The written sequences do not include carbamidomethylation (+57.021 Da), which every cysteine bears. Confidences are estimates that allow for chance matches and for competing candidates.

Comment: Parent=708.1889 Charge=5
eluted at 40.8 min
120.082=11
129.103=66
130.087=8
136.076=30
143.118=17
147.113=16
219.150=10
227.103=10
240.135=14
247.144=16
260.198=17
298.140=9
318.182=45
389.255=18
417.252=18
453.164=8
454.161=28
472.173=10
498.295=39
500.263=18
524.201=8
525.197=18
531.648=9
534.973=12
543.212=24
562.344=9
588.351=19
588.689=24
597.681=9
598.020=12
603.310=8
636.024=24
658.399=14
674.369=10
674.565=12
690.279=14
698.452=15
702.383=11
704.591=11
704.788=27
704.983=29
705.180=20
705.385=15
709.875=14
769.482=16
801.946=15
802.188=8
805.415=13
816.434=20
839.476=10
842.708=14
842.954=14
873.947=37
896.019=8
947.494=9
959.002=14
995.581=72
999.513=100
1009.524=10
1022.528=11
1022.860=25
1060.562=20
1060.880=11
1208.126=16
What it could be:
#1 GLYKKARAGEIKGFTGIDSEYEKPEAPELVLK (90%)
Modifications: none
Intensity explained: 52%
Bond coverage: 13 of 31
Species: Homo sapiens
Measured neutral mass: 3535.908 Da
Order taken from the database: G1-K12, G13-F14, S19-E22, P24-E25, P27-E28, L29-V30
Interpreted peaks: 120.082: F immonium | 129.103: y1-H2O | 130.087: y1-NH3 | 136.076: Y immonium | 143.118: a2 | 147.113: y1 | 260.198: y2 | 298.140: int PEA | 498.295: y9++ | 562.344: y10++ | 597.681: b17+++ | 598.020: b17+++ 13C | 636.024: b18+++ | 658.399: b12++ | 698.452: y6 | 704.591: p-H2O^5 | 704.788: p-NH3^5 | 704.983: p-NH3^5 13C | 705.180: p-NH3^5 13C2 | 705.385: p-NH3^5 13C3 | 769.482: y7 | 805.415: b22+++ | 816.434: y14++ | 839.476: b16++ | 873.947: y15++ | 896.019: b17++ | 959.002: y17++ | 995.581: y9 | 1009.524: y18++ | 1022.528: b28+++ | 1022.860: b28+++ 13C

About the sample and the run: Biological source: Homo sapiens. enzyme=trypsin. The peptide ions were fragmented by HCD.